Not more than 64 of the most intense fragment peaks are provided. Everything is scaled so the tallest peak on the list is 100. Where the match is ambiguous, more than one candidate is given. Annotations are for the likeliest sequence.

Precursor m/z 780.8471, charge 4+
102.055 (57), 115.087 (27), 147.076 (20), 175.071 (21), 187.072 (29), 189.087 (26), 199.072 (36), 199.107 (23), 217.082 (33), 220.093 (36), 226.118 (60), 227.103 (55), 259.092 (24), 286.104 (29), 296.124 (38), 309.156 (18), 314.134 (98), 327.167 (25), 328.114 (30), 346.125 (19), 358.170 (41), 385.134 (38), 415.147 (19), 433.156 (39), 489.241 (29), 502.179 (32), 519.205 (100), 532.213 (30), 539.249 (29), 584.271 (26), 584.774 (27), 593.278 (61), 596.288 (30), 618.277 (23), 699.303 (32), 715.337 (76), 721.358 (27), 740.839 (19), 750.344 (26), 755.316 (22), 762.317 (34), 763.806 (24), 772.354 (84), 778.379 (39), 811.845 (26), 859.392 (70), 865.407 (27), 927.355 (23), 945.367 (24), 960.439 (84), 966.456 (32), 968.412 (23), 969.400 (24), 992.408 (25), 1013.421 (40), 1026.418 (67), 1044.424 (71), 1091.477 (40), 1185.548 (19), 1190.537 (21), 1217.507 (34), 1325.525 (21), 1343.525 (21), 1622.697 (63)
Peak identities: Imm-E at 102.055 | a(2) at 147.076 | b(2) at 175.071 | b(3)-H2O at 286.104 | PES-H2O internal at 296.124 | PQT-H2O internal at 309.156 | PES internal at 314.134 | PQT internal at 327.167 | y(6)^2 at 358.170 | b(4)-H2O at 415.147 | b(4) at 433.156 | y(4) at 489.241 | PESPQ internal at 539.249 | y(11)-H2O^2 at 584.271 | y(11)-NH3^2 at 584.774 | y(11)^2 at 593.278 | y(5) at 618.277 | y(6) at 715.337 | y(14)-H2O^2 at 740.839 | b(14)^2 at 762.317 | y(7) at 772.354 | b(15)^2 at 811.845 | y(8) at 859.392 | y(9) at 960.439 | b(18)^2 at 968.412 | b(9) at 969.400 | y(11) at 1185.548 | b(15) at 1622.697
ID: SSEEVDGQHPAQEEVPESPQTSGPEAENR - 90%
Elemental formula: C126H194N38O55; Calculated mass: 3119.3552 Da; Error: +1.3 ppm; Taxon: Homo sapiens; Measured neutral mass: 3119.359 Da; Residues whose order the peaks leave open: V5-H9, P10-E14, P16-S18, P19-Q20, A26-R29
Likely co-fragmented peptide: ESEGFEEHVPSDNS, 2+, precursor 781.82. Ions: b(2) at 217.082 | y(2) at 220.093 | b(3) at 346.125 | y(5) at 519.205 | y(9) at 1013.421 | b(9) at 1044.424 | y(11) at 1217.507

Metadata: Species of origin: Homo sapiens. Recorded for this sample: extract: whole proteome; method: triplex SILAC (light/medium/heavy), basic reversed-phase fractionation, Q Exactive; silac mix: light lenalidomide 1 uM, medium lenalidomide 10 uM, heavy DMSO; fraction: 04. Protease: trypsin. Fragmentation: HCD.